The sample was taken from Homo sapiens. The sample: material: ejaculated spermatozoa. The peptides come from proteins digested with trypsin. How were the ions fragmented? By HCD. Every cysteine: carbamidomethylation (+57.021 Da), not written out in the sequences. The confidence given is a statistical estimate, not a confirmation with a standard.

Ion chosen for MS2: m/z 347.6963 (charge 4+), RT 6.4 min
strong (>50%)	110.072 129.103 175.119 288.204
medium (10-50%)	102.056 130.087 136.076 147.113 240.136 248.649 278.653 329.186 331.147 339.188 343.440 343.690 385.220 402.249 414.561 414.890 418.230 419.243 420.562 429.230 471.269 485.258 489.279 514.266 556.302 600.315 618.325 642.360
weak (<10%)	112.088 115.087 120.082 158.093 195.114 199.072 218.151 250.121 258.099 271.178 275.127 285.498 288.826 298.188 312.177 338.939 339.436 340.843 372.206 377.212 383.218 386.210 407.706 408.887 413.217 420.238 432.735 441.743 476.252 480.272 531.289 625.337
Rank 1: KLRDEKESNLR, probability 0.99
Modifications: none
Calculated monoisotopic mass: 1386.7579 Da
Precursor error: -1.3 ppm
Species: Homo sapiens
Precursor neutral mass: 1386.756 Da
Order not shown by the fragments: L2-E5
Interpreted peaks: 175.119 -> y1; 288.204 -> y2; 402.249 -> y3; 489.279 -> y4; 618.325 -> y5; 420.562 -> y10+++; 642.360 -> b5; 158.093 -> y1-NH3; 271.178 -> y2-NH3; 385.220 -> y3-NH3; 471.269 -> y4-H2O; 600.315 -> y5-H2O; 429.230 -> y7-H2O++; 248.649 -> b4-NH3++; 625.337 -> b5-NH3; 377.212 -> b6-NH3++; 441.743 -> b7-NH3++; 485.258 -> b8-NH3++; 343.440 -> p-NH3++++; 514.266 -> LRDE internal; 102.056 -> imm E; 112.088 -> imm R-NH3; 343.690 -> p-NH3++++ 13C